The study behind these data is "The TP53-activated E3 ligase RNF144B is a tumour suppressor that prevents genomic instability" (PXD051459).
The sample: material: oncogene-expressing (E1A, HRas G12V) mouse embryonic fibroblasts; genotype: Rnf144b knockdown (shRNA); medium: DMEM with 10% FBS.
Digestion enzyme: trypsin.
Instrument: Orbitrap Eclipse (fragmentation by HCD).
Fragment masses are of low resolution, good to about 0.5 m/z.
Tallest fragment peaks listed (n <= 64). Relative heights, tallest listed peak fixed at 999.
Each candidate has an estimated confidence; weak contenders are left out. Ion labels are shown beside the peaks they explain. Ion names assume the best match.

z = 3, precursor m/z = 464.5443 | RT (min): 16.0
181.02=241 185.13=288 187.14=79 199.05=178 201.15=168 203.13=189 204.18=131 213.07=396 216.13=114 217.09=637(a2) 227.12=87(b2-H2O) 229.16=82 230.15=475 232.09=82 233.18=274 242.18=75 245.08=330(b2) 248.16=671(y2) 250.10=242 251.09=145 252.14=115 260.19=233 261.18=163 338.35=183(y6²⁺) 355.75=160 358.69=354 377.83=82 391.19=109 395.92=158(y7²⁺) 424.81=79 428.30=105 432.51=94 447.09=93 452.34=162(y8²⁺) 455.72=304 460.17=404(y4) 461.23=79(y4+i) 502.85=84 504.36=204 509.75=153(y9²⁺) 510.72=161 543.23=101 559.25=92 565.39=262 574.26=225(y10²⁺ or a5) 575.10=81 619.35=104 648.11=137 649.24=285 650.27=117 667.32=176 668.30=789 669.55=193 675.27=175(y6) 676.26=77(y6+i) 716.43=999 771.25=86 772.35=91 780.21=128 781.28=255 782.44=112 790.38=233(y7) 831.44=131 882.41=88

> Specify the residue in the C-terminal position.
Lysine, written K.

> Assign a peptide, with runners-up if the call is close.
DEEDLDSKPDTK
Conf.: 99%

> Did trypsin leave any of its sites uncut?
No site was missed.